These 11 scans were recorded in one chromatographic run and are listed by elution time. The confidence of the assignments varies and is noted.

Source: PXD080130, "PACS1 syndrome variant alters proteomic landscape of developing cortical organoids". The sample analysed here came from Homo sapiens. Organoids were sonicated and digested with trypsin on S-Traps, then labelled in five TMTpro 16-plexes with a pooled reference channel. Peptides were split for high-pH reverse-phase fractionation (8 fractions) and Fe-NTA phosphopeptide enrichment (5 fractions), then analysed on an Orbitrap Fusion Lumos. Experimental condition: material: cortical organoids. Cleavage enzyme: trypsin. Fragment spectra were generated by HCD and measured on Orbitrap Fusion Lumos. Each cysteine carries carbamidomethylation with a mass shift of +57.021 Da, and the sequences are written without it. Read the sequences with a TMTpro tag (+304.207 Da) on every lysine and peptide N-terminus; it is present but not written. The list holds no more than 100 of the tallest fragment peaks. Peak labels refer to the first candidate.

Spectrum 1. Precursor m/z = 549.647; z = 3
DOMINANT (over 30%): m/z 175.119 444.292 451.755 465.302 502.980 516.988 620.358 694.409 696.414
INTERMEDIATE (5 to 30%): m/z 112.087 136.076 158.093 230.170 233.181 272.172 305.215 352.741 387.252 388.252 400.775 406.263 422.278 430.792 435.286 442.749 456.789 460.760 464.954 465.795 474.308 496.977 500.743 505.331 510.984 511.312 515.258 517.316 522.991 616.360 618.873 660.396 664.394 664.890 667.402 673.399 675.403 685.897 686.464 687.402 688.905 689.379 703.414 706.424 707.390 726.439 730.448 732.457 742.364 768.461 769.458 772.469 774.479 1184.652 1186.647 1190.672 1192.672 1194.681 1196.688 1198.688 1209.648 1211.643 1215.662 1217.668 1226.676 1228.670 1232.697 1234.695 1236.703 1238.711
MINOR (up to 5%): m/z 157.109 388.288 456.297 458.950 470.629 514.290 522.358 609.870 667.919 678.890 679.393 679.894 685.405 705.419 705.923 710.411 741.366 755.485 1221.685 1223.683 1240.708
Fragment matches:
immonium R-NH3 112.09
y1-H2O 157.11
y1-NH3 158.09
y1 175.12
whole tag 305.22
b1 406.26
y4-NH3²⁺ 422.28
y4²⁺ 430.79
y5-H3PO4²⁺ 465.30
b2 505.33
y5²⁺ 514.29
precursor-H3PO4³⁺ 516.99
b6-H3PO4²⁺ 609.87
b3 620.36
internal-PKR 686.46
b4-H3PO4 689.38
Candidates:
#1 TVDS[+79.9663]PKRR	0.99
Source protein: Cyclin-dependent kinase 12 (CDK12, Q9NYV4); Protein positions: 212-219; Observed mass: 1645.919 Da

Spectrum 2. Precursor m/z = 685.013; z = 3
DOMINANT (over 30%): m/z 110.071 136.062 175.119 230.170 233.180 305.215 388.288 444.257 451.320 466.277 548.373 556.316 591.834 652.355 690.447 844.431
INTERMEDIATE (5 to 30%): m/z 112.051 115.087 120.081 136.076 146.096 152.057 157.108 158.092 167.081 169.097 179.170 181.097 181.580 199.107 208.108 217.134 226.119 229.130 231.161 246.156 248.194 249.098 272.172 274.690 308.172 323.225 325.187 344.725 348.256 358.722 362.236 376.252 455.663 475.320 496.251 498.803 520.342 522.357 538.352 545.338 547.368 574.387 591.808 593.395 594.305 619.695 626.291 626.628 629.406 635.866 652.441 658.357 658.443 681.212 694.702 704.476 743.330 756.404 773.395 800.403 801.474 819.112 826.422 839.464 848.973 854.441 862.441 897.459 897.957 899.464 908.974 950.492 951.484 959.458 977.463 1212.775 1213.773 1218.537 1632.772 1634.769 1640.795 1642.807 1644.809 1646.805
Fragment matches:
immonium Y 136.08
y1-H2O 157.11
y1-NH3 158.09
y1 175.12
y2-NH3 229.13
y2 246.16
whole tag 305.22
y4 444.26
b4²⁺ 498.80
b5²⁺ 556.32
b6²⁺ 591.83
precursor-H3PO4³⁺ 652.36
b9-H3PO4²⁺ 756.40
y7-H3PO4 773.40
y8-H3PO4 844.43
y9-H3PO4 959.46
y12-H3PO4 1218.54
Candidates:
#1 KGSDDAPYS[+79.9663]PTAR	0.99
Source protein: Lysine-specific demethylase PHF2 (PHF2, O75151); Protein positions: 897-909; Observed mass: 2052.017 Da

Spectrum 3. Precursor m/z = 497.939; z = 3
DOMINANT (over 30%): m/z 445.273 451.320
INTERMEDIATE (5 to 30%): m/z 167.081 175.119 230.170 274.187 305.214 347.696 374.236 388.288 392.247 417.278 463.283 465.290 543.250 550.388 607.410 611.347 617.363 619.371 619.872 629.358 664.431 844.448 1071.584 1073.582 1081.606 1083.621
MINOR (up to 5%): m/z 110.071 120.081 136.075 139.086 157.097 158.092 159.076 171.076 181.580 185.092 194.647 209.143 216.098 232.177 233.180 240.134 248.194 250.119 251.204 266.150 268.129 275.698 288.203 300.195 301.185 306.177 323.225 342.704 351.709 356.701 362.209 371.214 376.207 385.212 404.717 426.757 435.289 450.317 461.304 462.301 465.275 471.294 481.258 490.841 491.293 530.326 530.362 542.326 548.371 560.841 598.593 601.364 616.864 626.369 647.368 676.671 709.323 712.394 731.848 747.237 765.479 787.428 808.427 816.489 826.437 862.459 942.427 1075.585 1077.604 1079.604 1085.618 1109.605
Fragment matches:
internal-GV 157.10
internal-TG 159.08
internal-PS-H2O 167.08
internal-PS 185.09
internal-TGG 216.10
y2²⁺ 275.70
whole tag 305.21
y5-H2O²⁺ 374.24
y6²⁺ 426.76
b2-H3PO4 445.27
y1 451.32
b3-H3PO4 542.33
b2 543.25
y2 550.39
y3 607.41
b4-H3PO4 629.36
y4 664.43
b4-H2O 709.32
y5 765.48
b6-H3PO4 787.43
b7-H3PO4 844.45
b7 942.43
Candidates:
#1 S[+79.9663]APSTGGVK	0.50
#2 SAPS[+79.9663]TGGVK	0.45
Source protein: Histone H3.3 (H3-3A, P84243); Protein positions: 29-37; Observed mass: 1490.795 Da

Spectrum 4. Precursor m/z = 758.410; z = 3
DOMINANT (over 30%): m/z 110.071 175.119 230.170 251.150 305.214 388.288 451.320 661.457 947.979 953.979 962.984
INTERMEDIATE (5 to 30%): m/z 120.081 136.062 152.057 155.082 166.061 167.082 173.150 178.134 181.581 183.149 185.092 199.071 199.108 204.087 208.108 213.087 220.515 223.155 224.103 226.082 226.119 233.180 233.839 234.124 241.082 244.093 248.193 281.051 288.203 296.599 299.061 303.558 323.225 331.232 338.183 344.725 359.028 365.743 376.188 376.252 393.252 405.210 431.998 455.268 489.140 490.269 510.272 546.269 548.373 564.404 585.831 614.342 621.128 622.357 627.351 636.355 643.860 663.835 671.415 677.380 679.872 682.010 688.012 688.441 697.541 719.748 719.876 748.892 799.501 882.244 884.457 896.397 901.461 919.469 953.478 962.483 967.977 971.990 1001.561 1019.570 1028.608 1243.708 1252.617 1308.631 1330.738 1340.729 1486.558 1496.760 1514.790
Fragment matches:
whole tag 305.21
y3²⁺ 331.23
b3²⁺ 344.73
y4-H3PO4²⁺ 365.74
b4²⁺ 393.25
y1 451.32
y2 564.40
b9²⁺ 585.83
b10-H2O²⁺ 627.35
b10²⁺ 636.36
y3 661.46
b3-NH3 671.42
b11²⁺ 679.87
b3 688.44
b11-H2O 1340.73
b13-H3PO4 1514.79
Candidates:
#1 RINPPSSGGTSSS[+79.9663]PIK	0.95
Source protein: POU domain, class 2, transcription factor 1 (POU2F1, P14859); Protein positions: 436-451; Observed mass: 2272.208 Da

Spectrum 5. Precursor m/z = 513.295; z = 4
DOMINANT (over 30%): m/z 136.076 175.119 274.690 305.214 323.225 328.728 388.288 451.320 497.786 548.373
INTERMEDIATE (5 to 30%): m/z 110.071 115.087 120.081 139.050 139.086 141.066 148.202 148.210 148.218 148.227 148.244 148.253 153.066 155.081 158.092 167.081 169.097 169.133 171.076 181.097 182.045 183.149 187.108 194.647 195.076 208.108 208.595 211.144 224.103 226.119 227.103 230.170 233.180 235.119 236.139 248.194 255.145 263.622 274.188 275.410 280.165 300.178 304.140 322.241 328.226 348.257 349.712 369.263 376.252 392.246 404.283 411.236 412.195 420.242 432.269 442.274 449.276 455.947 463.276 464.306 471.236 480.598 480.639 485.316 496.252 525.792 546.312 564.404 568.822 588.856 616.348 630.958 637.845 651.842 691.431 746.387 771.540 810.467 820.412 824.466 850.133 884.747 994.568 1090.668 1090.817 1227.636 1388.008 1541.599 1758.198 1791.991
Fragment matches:
immonium H 110.07
y2²⁺ 274.69
whole tag 305.21
b1 404.28
y1 451.32
b6²⁺ 463.28
b7-H3PO4²⁺ 497.79
b8-H3PO4²⁺ 546.31
y2 548.37
b9²⁺ 651.84
b4 691.43
b7-H3PO4 994.57
Candidates:
#1 VSLSPHS[+79.9663]PLLSPK	0.98
Source protein: NAC-alpha domain-containing protein 1 (NACAD, O15069); Protein positions: 1297-1309; Observed mass: 2049.151 Da

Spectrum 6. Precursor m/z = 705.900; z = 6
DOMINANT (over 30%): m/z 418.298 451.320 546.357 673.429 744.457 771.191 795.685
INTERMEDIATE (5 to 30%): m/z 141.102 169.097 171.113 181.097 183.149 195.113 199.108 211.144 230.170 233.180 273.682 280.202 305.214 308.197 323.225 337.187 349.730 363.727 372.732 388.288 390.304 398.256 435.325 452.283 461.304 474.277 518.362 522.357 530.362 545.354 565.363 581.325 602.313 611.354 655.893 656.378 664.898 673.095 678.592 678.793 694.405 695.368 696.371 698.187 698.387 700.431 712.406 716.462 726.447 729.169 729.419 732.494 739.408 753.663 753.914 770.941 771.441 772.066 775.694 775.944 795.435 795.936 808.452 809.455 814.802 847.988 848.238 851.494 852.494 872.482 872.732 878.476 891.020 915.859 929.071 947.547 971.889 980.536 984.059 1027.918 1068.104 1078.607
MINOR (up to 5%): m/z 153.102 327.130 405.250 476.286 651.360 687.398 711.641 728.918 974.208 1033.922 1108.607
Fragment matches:
whole tag 305.21
internal-PPI 308.20
internal-PAPA 337.19
a1 390.30
internal-PPIP 405.25
b1 418.30
y1 451.32
y6²⁺ 474.28
internal-PPIPA 476.29
a2 518.36
b2 546.36
y2 565.36
y9-H3PO4²⁺ 651.36
y3 694.41
a4 716.46
b4-H2O 726.45
b4 744.46
y18³⁺ 772.07
y6 947.55
y18-H3PO4²⁺ 1108.61
Candidates:
#1 LQPTPPIPAPAPKPAAPPRPLDRES[+79.9663]PGVENK	0.90
Source protein: B-cell CLL/lymphoma 9 protein (BCL9, O00512); Protein positions: 254-284; Observed mass: 4229.356 Da

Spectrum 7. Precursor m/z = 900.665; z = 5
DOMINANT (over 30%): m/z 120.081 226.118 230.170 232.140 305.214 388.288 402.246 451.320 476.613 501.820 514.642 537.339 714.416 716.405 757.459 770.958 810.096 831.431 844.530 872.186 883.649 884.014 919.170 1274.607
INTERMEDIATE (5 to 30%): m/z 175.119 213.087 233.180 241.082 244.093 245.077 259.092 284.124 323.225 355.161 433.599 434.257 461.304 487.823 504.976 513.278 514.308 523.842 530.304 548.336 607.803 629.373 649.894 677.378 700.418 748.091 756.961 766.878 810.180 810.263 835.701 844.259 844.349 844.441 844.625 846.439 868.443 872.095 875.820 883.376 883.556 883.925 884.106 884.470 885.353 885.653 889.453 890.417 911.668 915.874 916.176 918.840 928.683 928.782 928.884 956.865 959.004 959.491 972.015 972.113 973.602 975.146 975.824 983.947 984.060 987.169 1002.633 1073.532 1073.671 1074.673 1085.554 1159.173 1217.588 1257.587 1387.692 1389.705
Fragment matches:
immonium F 120.08
y1 175.12
y2 232.14
whole tag 305.21
internal-PQE 355.16
y4 402.25
b7³⁺ 433.60
b8³⁺ 476.61
b4²⁺ 501.82
y5-NH3 513.28
b9³⁺ 514.31
b9³⁺+i 514.64
y5 530.30
b5²⁺ 537.34
y6 629.37
b7²⁺ 649.89
b8²⁺ 714.42
y7 716.41
b9²⁺ 770.96
y8 831.43
y9 959.49
b4 1002.63
y10 1073.53
b5 1073.67
b5+i 1074.67
y12 1217.59
y13-NH3 1257.59
y13 1274.61
y14 1387.69
Candidates:
#1 KGAHAPQELPQAKGS[+79.9663]DDELFLGGSNQDSVQGLGR	0.99
Source protein: Hypermethylated in cancer 2 protein (HIC2, Q96JB3); Protein positions: 183-216; Observed mass: 4498.289 Da

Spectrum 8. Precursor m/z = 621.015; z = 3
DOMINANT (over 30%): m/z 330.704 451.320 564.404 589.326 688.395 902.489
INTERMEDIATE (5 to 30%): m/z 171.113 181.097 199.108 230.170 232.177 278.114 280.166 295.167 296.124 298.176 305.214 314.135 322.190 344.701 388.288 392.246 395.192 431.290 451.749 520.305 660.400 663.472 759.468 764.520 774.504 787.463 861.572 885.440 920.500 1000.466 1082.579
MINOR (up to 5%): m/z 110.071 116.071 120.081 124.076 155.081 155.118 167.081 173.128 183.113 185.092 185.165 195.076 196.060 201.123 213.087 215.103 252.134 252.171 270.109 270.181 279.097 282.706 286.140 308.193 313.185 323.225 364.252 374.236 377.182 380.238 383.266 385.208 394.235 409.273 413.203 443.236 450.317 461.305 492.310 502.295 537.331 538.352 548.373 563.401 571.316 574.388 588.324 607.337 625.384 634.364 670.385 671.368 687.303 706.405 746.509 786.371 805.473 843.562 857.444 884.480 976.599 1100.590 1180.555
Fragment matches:
internal-PT-CO 171.11
internal-TV-CO 173.13
internal-PT-H2O 181.10
internal-TV-H2O 183.11
internal-DP-CO 185.09
internal-PT 199.11
internal-TV 201.12
internal-DP 213.09
internal-VD 215.10
internal-PTV-H2O 280.17
y2²⁺ 282.71
internal-DPT-H2O 296.12
internal-PTV 298.18
whole tag 305.21
internal-DPT 314.14
a1 364.25
b1 392.25
internal-VDPT 413.20
y5²⁺ 431.29
y1 451.32
a2 492.31
b2-H2O 502.30
b2 520.31
y2 564.40
b3-H3PO4 589.33
y3 663.47
y9²⁺ 671.37
b3 687.30
b4-H3PO4 688.40
y4-H2O 746.51
y4 764.52
b4 786.37
b5-H3PO4 787.46
y5-H2O 843.56
a5 857.44
y5 861.57
b5 885.44
b6-H3PO4 902.49
y6 976.60
b6 1000.47
b8-H3PO4 1100.59
b8-H2O 1180.56
Candidates:
#1 SQS[+79.9663]VVDPTVLK	0.99
Source protein: Clavesin-2 (CLVS2, Q5SYC1); Protein positions: 300-310; Observed mass: 1860.023 Da

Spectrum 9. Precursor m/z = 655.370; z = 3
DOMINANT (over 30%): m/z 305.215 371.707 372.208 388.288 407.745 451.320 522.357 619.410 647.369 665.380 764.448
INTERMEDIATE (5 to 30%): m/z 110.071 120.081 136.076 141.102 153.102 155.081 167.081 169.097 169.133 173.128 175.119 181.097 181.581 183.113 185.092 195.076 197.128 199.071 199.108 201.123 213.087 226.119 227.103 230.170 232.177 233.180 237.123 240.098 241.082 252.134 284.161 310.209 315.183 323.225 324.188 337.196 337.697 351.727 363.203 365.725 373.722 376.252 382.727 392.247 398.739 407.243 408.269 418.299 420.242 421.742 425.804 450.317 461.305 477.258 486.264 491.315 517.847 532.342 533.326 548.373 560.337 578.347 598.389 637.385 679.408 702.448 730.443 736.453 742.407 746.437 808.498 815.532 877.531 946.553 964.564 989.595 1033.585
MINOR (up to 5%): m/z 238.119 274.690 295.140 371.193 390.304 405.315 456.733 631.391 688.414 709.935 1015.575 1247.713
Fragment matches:
internal-PA-CO 141.10
internal-PA 169.10
internal-LS-CO 173.13
internal-LS-H2O 183.11
internal-LS 201.12
whole tag 305.22
y3²⁺ 310.21
y4-H3PO4²⁺ 351.73
b1 392.25
y5-H3PO4²⁺ 408.27
y1 451.32
b2 491.32
y2 522.36
b3-H2O 560.34
b3 578.35
y3 619.41
a4 637.39
b4-H2O 647.37
b4 665.38
y11-H3PO4²⁺ 688.41
y4-H3PO4 702.45
a5 736.45
b5-H2O 746.44
b5 764.45
y5-H3PO4 815.53
b6 877.53
b7-H2O 946.55
b7 964.56
y7-H3PO4 989.60
b8-H2O 1033.59
b10-H3PO4 1247.71
Candidates:
#1 SVSSVLSSLT[+79.9663]PAK	0.99
Source protein: Metastasis-associated protein MTA1 (MTA1, Q13330); Protein positions: 555-567; Observed mass: 1963.088 Da

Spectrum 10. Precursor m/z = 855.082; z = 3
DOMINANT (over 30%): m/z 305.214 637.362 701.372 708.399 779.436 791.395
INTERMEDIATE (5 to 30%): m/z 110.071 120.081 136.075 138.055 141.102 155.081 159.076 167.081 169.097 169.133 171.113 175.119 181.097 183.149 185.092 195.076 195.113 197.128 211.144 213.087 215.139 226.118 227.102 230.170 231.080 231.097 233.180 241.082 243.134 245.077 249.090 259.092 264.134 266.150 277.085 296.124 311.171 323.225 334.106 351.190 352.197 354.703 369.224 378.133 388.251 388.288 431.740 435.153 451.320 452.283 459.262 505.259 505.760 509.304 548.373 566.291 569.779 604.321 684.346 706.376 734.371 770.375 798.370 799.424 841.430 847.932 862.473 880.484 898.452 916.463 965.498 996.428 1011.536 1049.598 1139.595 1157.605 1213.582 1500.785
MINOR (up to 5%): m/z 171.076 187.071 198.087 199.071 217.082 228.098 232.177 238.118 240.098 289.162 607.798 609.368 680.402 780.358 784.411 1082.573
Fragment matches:
immonium F 120.08
y1 175.12
internal-PPA 266.15
y2 289.16
whole tag 305.21
internal-M[+15.9949]EG 334.11
y6²⁺ 351.19
internal-TM[+15.9949]E 378.13
internal-TM[+15.9949]EG 435.15
b1 452.28
b2 509.30
y5 604.32
a3 609.37
b3 637.36
a4 680.40
y6-NH3 684.35
y6 701.37
b4 708.40
b5 779.44
y7-H3PO4 784.41
y8-H3PO4 841.43
b6-H2O 862.47
b6 880.48
y9-H3PO4 898.45
y9 996.43
y10-H3PO4 1011.54
y11-H3PO4 1082.57
y12-H3PO4 1139.60
b9 1213.58
Candidates:
#1 FGQAATM[+15.9949]EGIGAIGGT[+79.9663]PPAFNR	0.99
Source protein: Non-POU domain-containing octamer-binding protein (NONO, Q15233); Protein positions: 435-456; Observed mass: 2562.224 Da

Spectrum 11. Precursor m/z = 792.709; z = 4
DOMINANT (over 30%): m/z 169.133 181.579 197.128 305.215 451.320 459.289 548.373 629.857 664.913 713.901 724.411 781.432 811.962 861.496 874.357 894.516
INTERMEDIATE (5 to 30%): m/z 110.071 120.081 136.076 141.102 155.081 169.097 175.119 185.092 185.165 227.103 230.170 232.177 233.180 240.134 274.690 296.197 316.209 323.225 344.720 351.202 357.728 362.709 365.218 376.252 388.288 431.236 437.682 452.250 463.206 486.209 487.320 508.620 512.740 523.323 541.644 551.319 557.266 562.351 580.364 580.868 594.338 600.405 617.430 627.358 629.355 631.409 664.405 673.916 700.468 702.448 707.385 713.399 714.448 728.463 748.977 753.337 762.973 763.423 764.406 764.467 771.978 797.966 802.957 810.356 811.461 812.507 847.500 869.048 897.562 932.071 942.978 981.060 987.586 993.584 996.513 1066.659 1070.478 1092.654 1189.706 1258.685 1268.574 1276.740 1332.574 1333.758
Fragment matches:
internal-AP-CO 141.10
internal-GP 155.08
internal-AP 169.10
internal-PV-CO 169.13
y1 175.12
internal-SP 185.09
internal-PV 197.13
internal-APA 240.13
internal-PVV 296.20
whole tag 305.22
internal-GPPV 351.20
y7²⁺ 362.71
internal-PAPV 365.22
b1 376.25
y4 431.24
b2-H3PO4 459.29
b2 557.27
b6-H3PO4²⁺ 580.87
b5²⁺ 594.34
y6 627.36
b6²⁺ 629.86
internal-PTK 631.41
b8-H3PO4²⁺ 664.91
internal-PTKA 702.45
y7-NH3 707.39
b8²⁺ 713.90
y7 724.41
b10-H3PO4²⁺ 762.97
y8-NH3 764.41
y8 781.43
b10-H2O²⁺ 802.96
b10²⁺ 811.96
b11-H3PO4²⁺ 812.51
b11²⁺ 861.50
b12-H3PO4²⁺ 869.05
y9 894.52
b13-H3PO4²⁺ 897.56
b14-H2O²⁺ 981.06
y10 993.58
y11 1092.65
y12 1189.71
y13 1276.74
y14 1333.76
Candidates:
#1 AT[+79.9663]PTKAPAPVVLGSPVVLGPPVGQAR	0.99
Source protein: Zinc finger protein 574 (ZNF574, Q6ZN55); Protein positions: 151-176; Observed mass: 3166.807 Da